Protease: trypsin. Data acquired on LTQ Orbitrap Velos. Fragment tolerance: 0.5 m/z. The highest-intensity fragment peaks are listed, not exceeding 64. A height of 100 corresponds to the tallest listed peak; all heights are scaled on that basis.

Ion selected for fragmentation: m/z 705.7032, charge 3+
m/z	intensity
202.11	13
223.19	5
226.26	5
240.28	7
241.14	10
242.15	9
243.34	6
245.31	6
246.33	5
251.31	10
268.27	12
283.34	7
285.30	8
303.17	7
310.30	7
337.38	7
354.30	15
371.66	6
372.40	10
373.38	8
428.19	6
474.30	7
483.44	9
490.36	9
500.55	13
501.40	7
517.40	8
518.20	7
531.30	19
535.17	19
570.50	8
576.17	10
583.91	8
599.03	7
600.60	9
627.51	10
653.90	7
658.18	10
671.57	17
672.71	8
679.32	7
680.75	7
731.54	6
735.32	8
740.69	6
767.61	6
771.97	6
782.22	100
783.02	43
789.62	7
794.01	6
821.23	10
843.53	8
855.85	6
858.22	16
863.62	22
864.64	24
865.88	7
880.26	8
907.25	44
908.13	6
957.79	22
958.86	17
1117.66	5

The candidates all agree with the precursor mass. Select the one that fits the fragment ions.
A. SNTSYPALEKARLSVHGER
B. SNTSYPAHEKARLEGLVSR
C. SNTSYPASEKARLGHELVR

Result: B, SNTSYPAHEKARLEGLVSR. b and y ions matched to peaks: 6 for A, 12 for B and 10 for C.

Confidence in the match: confident, 99%
Matched peaks:
m/z 782.22: y14++
m/z 907.25: y16++
m/z 957.79: y17++
m/z 863.62: y15++
m/z 531.30: y5+
m/z 535.17: b5-H2O+
m/z 858.22: b8+
m/z 202.11: b2+
m/z 821.23: b15++
m/z 576.17: y15+++
m/z 474.30: y4+
m/z 303.17: b3+